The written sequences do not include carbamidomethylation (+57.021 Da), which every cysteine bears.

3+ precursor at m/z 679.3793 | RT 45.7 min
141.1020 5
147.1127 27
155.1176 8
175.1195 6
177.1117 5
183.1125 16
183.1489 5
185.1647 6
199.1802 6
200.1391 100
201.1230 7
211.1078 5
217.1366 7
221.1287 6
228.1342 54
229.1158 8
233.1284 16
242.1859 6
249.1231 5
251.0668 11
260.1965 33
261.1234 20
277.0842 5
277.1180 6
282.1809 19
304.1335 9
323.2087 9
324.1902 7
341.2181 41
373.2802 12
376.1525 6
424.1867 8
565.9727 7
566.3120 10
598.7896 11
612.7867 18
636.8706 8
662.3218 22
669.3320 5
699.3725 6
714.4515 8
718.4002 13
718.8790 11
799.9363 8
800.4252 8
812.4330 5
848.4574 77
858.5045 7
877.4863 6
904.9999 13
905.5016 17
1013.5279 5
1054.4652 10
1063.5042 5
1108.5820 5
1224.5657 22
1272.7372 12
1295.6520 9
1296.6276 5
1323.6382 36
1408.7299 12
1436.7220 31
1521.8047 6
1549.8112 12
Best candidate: NLLPYYPFRDDGLVILK
Chance of being right: 99%
Close rivals: none close
Modified residues: none | Elemental formula: C98H150N22O25 | Cleavages seen: 8 of 16 | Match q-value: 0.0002 | Order not shown by the fragments: N1-L2, P7-V14
Assigned peaks:
- y1, 147.1127
- a2, 200.1391
- b2-NH3, 211.1078
- b2, 228.1342
- int(PY-CO), 233.1284
- y2-H2O, 242.1859
- y2, 260.1965
- int(PY), 261.1234
- b3-H2O, 323.2087
- b3-NH3, 324.1902
- b3, 341.2181
- y3, 373.2802
- int(PYY), 424.1867
- y14+++, 565.9727
- y14+++ 13C, 566.3120
- y11++, 636.8706
- y12++, 718.4002
- y13++, 799.9363
- y14++, 848.4574
- y15++, 904.9999
- y15++ 13C, 905.5016
- y11, 1272.7372

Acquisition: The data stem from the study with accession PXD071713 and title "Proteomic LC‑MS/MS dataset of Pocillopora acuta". Sample origin: Pocillopora acuta. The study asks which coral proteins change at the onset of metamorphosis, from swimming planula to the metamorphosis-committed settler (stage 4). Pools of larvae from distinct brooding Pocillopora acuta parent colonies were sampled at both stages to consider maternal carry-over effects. Experimental condition: material: whole larvae (pool of 10); time: planula larva. Peptides were produced with trypsin as the protease. Measured on Q Exactive HF (HCD).